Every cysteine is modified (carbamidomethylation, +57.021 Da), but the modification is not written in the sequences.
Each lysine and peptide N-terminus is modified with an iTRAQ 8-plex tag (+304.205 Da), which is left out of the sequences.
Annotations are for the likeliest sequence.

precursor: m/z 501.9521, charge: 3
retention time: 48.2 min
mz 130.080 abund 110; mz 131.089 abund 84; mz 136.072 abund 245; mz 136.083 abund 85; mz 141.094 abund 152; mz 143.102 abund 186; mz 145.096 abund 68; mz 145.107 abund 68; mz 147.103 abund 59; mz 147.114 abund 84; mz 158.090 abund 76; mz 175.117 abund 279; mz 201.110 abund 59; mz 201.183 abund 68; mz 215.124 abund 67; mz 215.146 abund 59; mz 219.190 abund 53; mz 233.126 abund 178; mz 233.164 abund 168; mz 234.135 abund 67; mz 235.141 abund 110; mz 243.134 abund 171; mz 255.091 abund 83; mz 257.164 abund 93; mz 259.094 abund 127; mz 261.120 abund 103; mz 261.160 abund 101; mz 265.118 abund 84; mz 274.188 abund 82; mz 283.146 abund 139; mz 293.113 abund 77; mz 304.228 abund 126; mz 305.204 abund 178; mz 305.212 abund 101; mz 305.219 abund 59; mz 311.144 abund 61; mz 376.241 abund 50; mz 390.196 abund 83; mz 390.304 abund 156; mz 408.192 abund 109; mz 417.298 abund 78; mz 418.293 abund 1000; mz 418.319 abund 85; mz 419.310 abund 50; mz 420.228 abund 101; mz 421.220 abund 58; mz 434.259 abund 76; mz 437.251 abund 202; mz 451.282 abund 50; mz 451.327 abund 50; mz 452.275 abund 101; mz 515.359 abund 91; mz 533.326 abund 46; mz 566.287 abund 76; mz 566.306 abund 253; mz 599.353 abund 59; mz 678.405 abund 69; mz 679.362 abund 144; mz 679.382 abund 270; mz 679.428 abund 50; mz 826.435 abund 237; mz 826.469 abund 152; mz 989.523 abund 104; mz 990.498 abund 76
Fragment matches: y1-NH3 = 158.09, y1 = 175.12, y2-NH3 = 257.16, y2 = 274.19, tag ion = 305.21, a1 = 390.30, internal-PYF = 408.19, b1 = 418.29, y3-NH3 = 420.23, y3 = 437.25, b2 = 515.36, y4 = 566.29, b3 = 678.41, y5 = 679.38, y6 = 826.44, y7 = 989.52
Sequence: IPYFIEYVR - near certain
Calculated mass: 1502.8440 Da
Explained intensity: 39%
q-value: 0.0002
Measured neutral mass: 1502.834 Da
Order not shown by the fragments: none

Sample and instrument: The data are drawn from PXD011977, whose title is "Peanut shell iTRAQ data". Sample organism: Arachis hypogaea. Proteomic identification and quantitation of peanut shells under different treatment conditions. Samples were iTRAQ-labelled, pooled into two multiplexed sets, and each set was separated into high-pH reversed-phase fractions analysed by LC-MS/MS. Recorded for this sample: run type: fraction series; material: shell; extract: high-pH reversed-phase peptide fraction; itraq channels: mixed treatment conditions. Proteins were digested with trypsin. Acquired on TripleTOF 5600.